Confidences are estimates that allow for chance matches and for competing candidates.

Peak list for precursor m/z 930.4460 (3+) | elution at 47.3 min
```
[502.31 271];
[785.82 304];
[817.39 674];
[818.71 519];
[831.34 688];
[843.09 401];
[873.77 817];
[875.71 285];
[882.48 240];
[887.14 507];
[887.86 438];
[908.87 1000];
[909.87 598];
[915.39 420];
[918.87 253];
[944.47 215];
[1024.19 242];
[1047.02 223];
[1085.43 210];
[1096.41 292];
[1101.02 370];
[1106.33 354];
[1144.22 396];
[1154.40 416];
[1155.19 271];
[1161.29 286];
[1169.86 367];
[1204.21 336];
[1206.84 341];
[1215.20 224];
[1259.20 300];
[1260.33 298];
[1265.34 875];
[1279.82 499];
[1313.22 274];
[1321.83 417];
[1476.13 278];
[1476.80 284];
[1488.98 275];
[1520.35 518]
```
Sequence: MLDPEFWNNAEAAQEVINQSNQLK 0.60
Neutral mass: 2788.316 Da
Matched peaks:
b22^2 1265.34
b15^2 873.77
y7 831.34
b19^2 1101.02
b23-H2O^2 1313.22
y4 502.31
y8 944.47

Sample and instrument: In terms of species, the sample is from Trichococcus patagoniensis. Conditions of this sample: strain: DSM 18806T; material: cells; treatment: growth at 30 °C; extract: French press lysate, in-gel tryptic digest; fraction: gel slice b. Protease for the digest: trypsin. Fragmentation was carried out by CID, with LTQ Orbitrap as the instrument. MS2 resolution: low (0.5 m/z tolerance).